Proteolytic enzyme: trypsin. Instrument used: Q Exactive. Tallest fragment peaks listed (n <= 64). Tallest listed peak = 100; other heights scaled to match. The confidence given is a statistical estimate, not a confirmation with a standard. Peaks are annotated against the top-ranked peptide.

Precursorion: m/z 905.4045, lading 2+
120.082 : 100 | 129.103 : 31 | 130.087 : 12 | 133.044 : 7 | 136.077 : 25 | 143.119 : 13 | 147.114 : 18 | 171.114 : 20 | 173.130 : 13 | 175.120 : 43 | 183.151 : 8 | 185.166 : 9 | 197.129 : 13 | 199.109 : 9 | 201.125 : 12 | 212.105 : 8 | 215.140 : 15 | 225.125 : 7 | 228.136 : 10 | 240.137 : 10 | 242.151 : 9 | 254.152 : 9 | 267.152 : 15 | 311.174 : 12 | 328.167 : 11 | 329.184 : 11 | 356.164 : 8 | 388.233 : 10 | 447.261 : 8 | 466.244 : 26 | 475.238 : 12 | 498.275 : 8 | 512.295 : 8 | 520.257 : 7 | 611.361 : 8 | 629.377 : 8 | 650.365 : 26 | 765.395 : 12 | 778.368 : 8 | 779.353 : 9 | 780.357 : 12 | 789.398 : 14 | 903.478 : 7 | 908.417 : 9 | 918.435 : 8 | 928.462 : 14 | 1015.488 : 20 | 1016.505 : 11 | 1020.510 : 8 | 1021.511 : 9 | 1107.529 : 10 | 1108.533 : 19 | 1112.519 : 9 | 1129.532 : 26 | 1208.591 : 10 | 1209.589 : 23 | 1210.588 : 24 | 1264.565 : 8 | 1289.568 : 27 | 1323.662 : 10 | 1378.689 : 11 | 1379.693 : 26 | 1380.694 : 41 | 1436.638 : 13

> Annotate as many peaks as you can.
y1 175.120
y4 466.244
y6 650.365
y7 765.395
y8 928.462
y9 1015.488
y10 1129.532
y11 1289.568
y12 1436.638
b3-H2O 356.164
a2 199.109
int AIG 242.151
imm. F 120.082
imm. C(cam) 133.044
imm. Y 136.077

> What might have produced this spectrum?
EPFFC[+57.0215]NSYDAIGAYR, secure

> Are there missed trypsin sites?
None were missed.

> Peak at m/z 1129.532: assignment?
At m/z 1129.532 the ion is y10, which denotes the last 10 residues (NSYDAIGAYR), charge 1+.

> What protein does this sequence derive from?
DNA-directed RNA polymerase subunit beta' (rpoC1, P56763), residues 578 to 592; it is shared, with other genes numbering 1.